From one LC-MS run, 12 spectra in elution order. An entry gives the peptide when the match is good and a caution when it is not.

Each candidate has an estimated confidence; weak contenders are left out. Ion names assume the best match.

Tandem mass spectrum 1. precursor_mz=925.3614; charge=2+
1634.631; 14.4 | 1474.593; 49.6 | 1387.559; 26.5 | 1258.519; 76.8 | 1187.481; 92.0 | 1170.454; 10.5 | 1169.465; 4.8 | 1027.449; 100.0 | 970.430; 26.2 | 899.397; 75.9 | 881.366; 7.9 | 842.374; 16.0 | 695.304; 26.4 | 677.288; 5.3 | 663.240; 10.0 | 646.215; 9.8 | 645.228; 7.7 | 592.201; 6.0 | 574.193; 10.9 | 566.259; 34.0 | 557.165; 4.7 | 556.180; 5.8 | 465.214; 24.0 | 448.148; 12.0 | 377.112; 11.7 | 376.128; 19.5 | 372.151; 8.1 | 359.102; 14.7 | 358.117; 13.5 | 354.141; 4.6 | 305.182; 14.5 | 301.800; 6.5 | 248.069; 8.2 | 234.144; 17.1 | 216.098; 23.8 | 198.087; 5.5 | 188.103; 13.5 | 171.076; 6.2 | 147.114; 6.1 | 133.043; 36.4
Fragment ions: 133.043 imm C(cam), 147.114 y1, 188.103 a2, 198.087 b2-H2O, 216.098 b2, 234.144 y2, 248.069 internal C(+57.02)S, 305.182 y3, 358.117 b3-H2O, 359.102 b3-NH3, 376.128 b3, 377.112 internal C(+57.02)SE, 448.148 internal C(+57.02)SEA, 465.214 y4, 566.259 y5, 574.193 b5-H2O, 592.201 b5, 645.228 b6-H2O, 646.215 b6-NH3, 663.240 b6, 677.288 y6-H2O, 695.304 y6, 842.374 y7, 899.397 y8, 970.430 y9, 1027.449 y10, 1169.465 y11-H2O, 1170.454 y11-NH3, 1187.481 y11, 1258.519 y12, 1387.559 y13, 1474.593 y14, 1634.631 y15
Best hit: NTC(+57.02)SEAC(+57.02)GAGFETC(+57.02)ASK
ID confidence: secure
Alternative assignments: none close
Theoretical neutral mass: 1848.7077 Da; Share of listed intensity explained: 95%; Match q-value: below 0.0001

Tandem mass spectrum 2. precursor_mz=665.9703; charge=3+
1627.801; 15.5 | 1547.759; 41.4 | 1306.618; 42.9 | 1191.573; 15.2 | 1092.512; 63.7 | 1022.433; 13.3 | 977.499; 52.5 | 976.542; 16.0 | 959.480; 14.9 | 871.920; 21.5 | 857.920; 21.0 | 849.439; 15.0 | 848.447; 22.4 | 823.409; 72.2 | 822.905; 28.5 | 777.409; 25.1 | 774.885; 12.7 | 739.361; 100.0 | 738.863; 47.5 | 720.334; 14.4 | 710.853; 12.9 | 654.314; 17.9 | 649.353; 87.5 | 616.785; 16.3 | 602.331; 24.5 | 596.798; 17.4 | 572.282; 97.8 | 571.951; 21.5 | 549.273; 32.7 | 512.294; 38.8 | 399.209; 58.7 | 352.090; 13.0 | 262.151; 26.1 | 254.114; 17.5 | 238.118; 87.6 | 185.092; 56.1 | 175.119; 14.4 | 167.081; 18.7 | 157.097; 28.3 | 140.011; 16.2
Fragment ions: 157.097 a2, 167.081 b2-H2O, 175.119 y1, 185.092 b2, 254.114 b3-H3PO4, 262.151 y2, 352.090 b3, 399.209 y3, 512.294 y4, 649.353 y5, 738.863 y13(2+), 777.409 y6, 822.905 y15(2+), 848.447 y7, 959.480 y8-H2O, 977.499 y8, 1092.512 y9, 1191.573 y10, 1306.618 y11, 1547.759 y14, 1627.801 y15-NH3
Best hit: SPS(+79.97)PAGLDVDEAQHLHSR
ID confidence: probable
Alternative assignments: S(+79.97)PSPAGLDVDEAQHLHSR (outside chance)
Localization is not certain.
Theoretical neutral mass: 1994.8847 Da; Share of listed intensity explained: 54%; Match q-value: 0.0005

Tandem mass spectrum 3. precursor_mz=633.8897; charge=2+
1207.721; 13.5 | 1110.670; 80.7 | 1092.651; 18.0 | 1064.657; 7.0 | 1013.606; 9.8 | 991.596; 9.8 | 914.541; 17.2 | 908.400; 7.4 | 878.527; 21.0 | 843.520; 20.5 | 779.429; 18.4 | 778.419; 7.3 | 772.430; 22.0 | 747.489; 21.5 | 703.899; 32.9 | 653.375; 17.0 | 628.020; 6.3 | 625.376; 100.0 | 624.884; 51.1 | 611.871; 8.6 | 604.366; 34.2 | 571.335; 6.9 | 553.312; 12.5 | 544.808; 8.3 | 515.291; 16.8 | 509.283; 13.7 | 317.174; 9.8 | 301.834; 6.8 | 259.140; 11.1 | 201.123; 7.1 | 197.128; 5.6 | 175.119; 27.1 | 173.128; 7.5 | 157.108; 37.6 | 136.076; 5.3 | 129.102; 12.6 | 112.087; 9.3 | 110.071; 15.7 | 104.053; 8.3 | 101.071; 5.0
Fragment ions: 104.053 imm M, 112.087 imm R-NH3, 157.108 y1-H2O, 175.119 y1, 197.128 internal PV, 259.140 y2-NH3, 624.884 parent-H2O(2+), 625.376 parent-NH3(2+), 747.489 b7, 843.520 y7, 878.527 b8, 914.541 y8, 991.596 b9, 1013.606 y9, 1092.651 b10, 1110.670 y10
Best hit: RPVAPIIMITR
ID confidence: secure
Alternative assignments: none close
Theoretical neutral mass: 1265.7642 Da; Share of listed intensity explained: 60%; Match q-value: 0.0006

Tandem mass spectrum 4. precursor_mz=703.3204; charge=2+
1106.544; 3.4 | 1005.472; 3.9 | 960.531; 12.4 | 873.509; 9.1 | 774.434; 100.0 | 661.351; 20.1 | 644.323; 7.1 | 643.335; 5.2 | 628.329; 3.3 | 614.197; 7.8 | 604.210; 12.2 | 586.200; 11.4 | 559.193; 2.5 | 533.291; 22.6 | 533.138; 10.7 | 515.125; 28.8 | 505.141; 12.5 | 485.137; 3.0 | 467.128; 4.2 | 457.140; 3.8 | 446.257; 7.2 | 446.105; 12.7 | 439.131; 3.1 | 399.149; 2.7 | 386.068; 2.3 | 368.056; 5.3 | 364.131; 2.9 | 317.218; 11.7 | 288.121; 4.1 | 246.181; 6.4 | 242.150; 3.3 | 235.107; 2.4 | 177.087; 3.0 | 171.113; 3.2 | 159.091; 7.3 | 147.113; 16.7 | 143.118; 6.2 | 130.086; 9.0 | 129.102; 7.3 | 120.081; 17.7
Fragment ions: 120.081 imm F, 129.102 y1-H2O, 130.086 y1-NH3, 143.118 internal AV-CO, 147.113 y1, 171.113 internal AV, 242.150 internal LQ, 246.181 y2, 288.121 internal SEA, 317.218 y3, 368.056 internal C(+47.98)M(+15.99)S-H2O, 386.068 internal C(+47.98)M(+15.99)S, 446.105 b3, 446.257 y4, 485.137 internal C(+47.98)M(+15.99)SV, 505.141 a4, 515.125 b4-H2O, 533.138 b4, 533.291 y5, 614.197 b5-H2O, 643.335 y6-H2O, 644.323 y6-NH3, 661.351 y6, 774.434 y7, 873.509 y8, 960.531 y9
Best hit: FC(+47.98)M(+15.99)SVLQSEAVK
ID confidence: probable
Alternative assignments: none close
Theoretical neutral mass: 1404.6265 Da; Share of listed intensity explained: 84%; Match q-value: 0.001

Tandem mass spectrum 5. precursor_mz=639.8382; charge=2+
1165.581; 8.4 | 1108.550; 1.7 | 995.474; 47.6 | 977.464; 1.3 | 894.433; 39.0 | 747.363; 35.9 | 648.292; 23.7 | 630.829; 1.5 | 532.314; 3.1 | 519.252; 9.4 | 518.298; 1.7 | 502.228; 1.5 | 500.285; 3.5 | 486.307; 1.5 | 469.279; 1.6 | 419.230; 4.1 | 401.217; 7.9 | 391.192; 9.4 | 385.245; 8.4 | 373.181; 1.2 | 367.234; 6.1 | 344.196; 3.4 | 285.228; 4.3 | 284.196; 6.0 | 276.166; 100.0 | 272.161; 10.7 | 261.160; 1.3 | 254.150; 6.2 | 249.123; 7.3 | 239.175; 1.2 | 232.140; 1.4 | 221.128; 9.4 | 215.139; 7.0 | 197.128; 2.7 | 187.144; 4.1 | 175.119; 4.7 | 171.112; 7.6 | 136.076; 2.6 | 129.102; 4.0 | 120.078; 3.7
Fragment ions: 171.112 b2, 175.119 y1, 187.144 internal IT-CO, 197.128 internal IT-H2O, 215.139 internal IT, 221.128 internal TF-CO, 249.123 internal TF, 254.150 internal GIT-H2O, 272.161 internal GIT, 276.166 y2, 284.196 b3, 367.234 b4-H2O, 373.181 y3-H2O, 385.245 b4, 391.192 y3, 419.230 internal GITF, 502.228 y4-NH3, 519.252 y4, 532.314 b5, 630.829 parent-H2O(2+), 648.292 y5, 747.363 y6, 894.433 y7, 977.464 y8-H2O, 995.474 y8, 1108.550 y9, 1165.581 y10
Best hit: LGITFVEQN(+0.98)TR
ID confidence: secure
Alternative assignments: none close
Theoretical neutral mass: 1277.6616 Da; Share of listed intensity explained: 91%; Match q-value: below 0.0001

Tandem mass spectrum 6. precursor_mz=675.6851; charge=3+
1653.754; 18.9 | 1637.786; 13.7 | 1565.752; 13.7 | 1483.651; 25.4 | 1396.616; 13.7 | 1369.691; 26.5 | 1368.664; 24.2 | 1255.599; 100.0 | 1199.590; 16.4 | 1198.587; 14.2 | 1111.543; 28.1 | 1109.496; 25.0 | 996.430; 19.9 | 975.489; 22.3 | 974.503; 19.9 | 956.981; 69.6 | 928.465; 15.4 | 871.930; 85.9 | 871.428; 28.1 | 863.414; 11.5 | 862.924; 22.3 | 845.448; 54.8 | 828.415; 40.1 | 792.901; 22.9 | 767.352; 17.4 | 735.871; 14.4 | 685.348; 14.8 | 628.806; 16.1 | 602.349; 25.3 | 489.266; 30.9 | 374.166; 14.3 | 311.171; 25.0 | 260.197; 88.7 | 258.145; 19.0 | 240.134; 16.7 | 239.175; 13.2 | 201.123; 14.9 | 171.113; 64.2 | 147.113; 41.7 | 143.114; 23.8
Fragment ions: 147.113 y1, 171.113 b2, 201.123 internal LS, 240.134 internal GLS-H2O, 258.145 internal GLS, 260.197 y2, 374.166 internal SANT, 489.266 y4, 602.349 y5, 828.415 y7-NH3, 845.448 y7, 862.924 y16-NH3(2+), 871.428 y16(2+), 974.503 y8, 1111.543 y9, 1198.587 y10, 1199.590 y10 isotope, 1255.599 y11, 1565.752 y14-H2O, 1637.786 y15-NH3
Best hit: IGLSANTLGSHEGWINDIK
ID confidence: secure
Alternative assignments: none close
Theoretical neutral mass: 2024.0327 Da; Share of listed intensity explained: 57%; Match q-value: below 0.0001

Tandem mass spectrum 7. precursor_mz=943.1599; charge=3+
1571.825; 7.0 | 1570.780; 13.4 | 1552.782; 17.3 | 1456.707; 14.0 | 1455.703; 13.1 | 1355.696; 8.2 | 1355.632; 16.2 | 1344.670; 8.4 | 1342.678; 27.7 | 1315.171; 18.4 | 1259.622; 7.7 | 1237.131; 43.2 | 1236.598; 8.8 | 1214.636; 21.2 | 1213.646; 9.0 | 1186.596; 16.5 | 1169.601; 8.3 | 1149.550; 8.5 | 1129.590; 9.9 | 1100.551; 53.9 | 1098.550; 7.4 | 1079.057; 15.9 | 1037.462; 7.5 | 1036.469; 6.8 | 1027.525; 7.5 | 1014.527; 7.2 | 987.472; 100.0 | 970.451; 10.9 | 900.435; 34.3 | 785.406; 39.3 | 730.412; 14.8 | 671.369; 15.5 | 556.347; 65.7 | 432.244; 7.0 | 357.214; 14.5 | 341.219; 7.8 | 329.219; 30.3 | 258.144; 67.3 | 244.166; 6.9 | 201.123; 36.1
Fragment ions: 201.123 b2, 258.144 b3, 329.219 a4, 357.214 b4, 556.347 y6, 671.369 y7, 785.406 y8, 900.435 y9, 970.451 y10-NH3, 987.472 y10, 1079.057 b22(2+), 1100.551 y11, 1129.590 b13, 1213.646 y12, 1342.678 y13, 1355.696 b15-NH3, 1552.782 y15-H2O, 1570.780 y15
Best hit: SLGVTSQGAGASLKDIEILSDNN(+0.98)GGPVVK
ID confidence: probable
Alternative assignments: none close
Theoretical neutral mass: 2826.4611 Da; Share of listed intensity explained: 68%; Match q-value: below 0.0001

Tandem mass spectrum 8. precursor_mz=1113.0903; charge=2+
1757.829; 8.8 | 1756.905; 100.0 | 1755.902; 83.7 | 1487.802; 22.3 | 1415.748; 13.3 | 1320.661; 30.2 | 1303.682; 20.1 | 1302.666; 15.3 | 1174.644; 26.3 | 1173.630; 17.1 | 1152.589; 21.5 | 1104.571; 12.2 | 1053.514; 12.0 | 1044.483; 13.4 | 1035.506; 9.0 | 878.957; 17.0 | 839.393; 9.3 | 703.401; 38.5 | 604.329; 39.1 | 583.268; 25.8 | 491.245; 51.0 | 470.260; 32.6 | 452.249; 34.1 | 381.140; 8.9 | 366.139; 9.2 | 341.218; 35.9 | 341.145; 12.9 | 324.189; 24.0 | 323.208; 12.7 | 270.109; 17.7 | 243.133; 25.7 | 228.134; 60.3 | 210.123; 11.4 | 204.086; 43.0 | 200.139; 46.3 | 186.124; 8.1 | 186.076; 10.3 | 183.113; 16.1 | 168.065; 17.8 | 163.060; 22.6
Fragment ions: 186.124 internal GK, 200.139 a2, 210.123 b2-H2O, 228.134 b2, 243.133 internal LE, 270.109 internal PGD, 323.208 b3-H2O, 324.189 b3-NH3, 341.145 internal PGDA, 341.218 b3, 452.249 b4-H2O, 470.260 b4, 491.245 y5, 583.268 internal PGDALE, 604.329 y6, 703.401 y7, 1035.506 b10-NH3, 1104.571 parent-NH3(2+), 1173.630 y12, 1415.748 y14, 1755.902 y18, 1756.905 y18 isotope
Best hit: QVLEPGDALEGAQTIVLGGKTE
ID confidence: probable
Alternative assignments: none close
Theoretical neutral mass: 2224.1587 Da; Share of listed intensity explained: 69%; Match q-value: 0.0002

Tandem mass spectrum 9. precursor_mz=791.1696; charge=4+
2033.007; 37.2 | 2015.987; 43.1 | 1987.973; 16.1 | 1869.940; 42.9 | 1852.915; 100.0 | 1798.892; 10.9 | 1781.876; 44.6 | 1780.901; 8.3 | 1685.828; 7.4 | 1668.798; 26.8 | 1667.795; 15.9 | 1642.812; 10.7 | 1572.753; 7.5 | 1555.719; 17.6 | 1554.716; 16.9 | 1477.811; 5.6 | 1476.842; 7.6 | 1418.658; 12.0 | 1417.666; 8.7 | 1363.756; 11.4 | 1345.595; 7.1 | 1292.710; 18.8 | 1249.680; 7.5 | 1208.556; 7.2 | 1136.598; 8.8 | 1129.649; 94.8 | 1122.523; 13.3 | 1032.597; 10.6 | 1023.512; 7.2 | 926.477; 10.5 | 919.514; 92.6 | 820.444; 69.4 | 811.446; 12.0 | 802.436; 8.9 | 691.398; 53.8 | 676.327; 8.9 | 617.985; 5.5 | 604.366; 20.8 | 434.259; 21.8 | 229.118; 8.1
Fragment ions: 229.118 internal VE, 434.259 y4, 604.366 y6, 691.398 y7, 802.436 y8-H2O, 820.444 y8, 919.514 y9, 926.477 b18-H2O(2+), 1032.597 y10, 1129.649 y11, 1292.710 y12, 1363.756 y13, 1417.666 b14-H2O, 1418.658 b14-NH3, 1476.842 y14, 1554.716 b15-H2O, 1555.719 b15-NH3, 1572.753 b15, 1667.795 b16-H2O, 1668.798 b16-NH3, 1685.828 b16, 1780.901 b17-H2O, 1781.876 b17-NH3, 1798.892 b17, 1852.915 b18-NH3, 1869.940 b18, 2015.987 b19-NH3, 2033.007 b19
Best hit: QVN(+0.98)GDVAHNSAVIEHLLAYPIVESGISTVK
ID confidence: favoured
Alternative assignments: QVNGDVAHN(+0.98)SAVIEHLLAYPIVESGISTVK (outside chance)
Localization is not certain.

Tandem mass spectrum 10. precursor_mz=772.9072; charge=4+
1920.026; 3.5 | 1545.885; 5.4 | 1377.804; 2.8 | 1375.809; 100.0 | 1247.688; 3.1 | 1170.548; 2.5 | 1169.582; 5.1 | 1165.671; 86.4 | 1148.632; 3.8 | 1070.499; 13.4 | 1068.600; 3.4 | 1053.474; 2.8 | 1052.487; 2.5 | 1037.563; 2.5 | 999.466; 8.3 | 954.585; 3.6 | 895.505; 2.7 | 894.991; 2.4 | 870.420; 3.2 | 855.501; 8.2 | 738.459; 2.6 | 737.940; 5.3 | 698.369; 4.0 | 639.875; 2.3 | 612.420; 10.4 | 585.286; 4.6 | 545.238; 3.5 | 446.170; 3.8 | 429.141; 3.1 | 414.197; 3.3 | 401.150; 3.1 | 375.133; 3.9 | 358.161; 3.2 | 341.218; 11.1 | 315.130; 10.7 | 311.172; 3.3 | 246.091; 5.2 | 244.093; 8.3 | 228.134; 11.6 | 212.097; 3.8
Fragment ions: 228.134 b2, 244.093 internal NE, 246.091 internal MN, 311.172 internal PNV, 315.130 internal NEA, 341.218 b3, 358.161 internal IED, 375.133 internal MNE, 414.197 internal NEAV, 446.170 internal MNEA, 585.286 b5, 612.420 y5, 639.875 y11(2+), 698.369 b6, 737.940 y13(2+), 855.501 y7, 870.420 b8, 894.991 y16(2+), 954.585 y8, 999.466 b9, 1052.487 b10-H2O, 1053.474 b10-NH3, 1068.600 y9, 1070.499 b10, 1148.632 y10-NH3, 1165.671 y10, 1169.582 b11, 1375.809 y12, 1545.885 y14, 1920.026 y17
Best hit: NLIEDLGDEAVMNEAVPLPNVNEPVLRK
ID confidence: favoured
Alternative assignments: none close

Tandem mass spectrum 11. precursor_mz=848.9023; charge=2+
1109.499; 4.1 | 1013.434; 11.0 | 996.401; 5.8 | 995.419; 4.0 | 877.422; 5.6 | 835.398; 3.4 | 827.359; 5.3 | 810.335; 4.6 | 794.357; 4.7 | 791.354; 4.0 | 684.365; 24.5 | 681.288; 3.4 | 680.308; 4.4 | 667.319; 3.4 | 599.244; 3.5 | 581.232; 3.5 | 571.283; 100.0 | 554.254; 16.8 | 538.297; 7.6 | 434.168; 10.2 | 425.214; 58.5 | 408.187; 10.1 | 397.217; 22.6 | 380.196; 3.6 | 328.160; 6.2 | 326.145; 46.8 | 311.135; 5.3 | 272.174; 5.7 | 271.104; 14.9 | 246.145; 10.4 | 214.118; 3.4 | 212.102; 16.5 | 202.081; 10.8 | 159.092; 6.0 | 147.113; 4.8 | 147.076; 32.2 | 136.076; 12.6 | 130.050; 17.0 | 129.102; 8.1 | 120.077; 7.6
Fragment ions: 130.050 y1-NH3, 136.076 imm Y, 147.076 y1, 159.092 imm W, 202.081 b2, 212.102 internal PN, 214.118 internal NV, 246.145 y2, 271.104 b3-H2O, 326.145 internal PNN, 328.160 internal NNV, 425.214 internal PNNV, 434.168 b4-H2O, 554.254 y5-NH3, 571.283 y5, 581.232 b5-H2O, 599.244 b5, 680.308 b6-H2O, 681.288 b6-NH3, 684.365 y6, 810.335 b7-NH3, 827.359 b7, 995.419 b8-H2O, 996.401 b8-NH3, 1013.434 b8, 1109.499 b9-NH3
Best hit: NSSYFVEWIPNNVQ
ID confidence: secure
Alternative assignments: none close
Theoretical neutral mass: 1695.7893 Da; Share of listed intensity explained: 82%; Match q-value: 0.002

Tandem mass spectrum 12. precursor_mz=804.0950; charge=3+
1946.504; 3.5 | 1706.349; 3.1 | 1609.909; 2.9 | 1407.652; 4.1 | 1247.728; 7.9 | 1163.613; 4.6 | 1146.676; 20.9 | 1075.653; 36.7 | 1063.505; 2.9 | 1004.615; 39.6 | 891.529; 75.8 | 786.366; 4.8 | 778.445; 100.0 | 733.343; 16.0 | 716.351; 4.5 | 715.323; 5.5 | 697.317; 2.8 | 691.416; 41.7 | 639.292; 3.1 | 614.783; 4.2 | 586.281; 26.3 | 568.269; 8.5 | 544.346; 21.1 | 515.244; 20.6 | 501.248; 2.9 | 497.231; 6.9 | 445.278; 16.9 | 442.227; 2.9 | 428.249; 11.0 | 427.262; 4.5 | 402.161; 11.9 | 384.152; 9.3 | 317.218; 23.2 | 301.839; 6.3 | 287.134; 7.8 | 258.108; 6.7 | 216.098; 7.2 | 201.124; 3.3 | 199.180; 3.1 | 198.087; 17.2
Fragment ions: 198.087 b3-H2O, 201.124 internal LS, 216.098 b3, 258.108 internal AAD, 287.134 b4, 317.218 y3, 384.152 b5-H2O, 402.161 b5, 428.249 y4-NH3, 445.278 y4, 497.231 b6-H2O, 515.244 b6, 544.346 y5, 568.269 b7-H2O, 586.281 b7, 691.416 y6, 733.343 b8, 778.445 y7, 786.366 b9-H2O, 891.529 y8, 1004.615 y9, 1075.653 y10, 1146.676 y11, 1247.728 y12
Best hit: GSAADLAFAGNSTTAALLSFVQGLK
ID confidence: secure
Alternative assignments: none close
Theoretical neutral mass: 2409.2540 Da; Share of listed intensity explained: 90%; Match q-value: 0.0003

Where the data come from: Source organism: Sordaria macrospora. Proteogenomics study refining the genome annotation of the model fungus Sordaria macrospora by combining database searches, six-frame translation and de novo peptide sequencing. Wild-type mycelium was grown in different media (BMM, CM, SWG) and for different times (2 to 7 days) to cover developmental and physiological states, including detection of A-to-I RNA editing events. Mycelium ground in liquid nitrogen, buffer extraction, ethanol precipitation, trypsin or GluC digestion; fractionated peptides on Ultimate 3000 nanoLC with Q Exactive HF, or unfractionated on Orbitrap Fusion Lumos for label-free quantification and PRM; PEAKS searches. Sample details: strain: R19027 (wild type); genotype: wild type; genome: PRJNA391581; material: mycelium; time: 7 days; medium: BMM liquid medium; method: trypsin digestion, pH 8. Protease used: trypsin.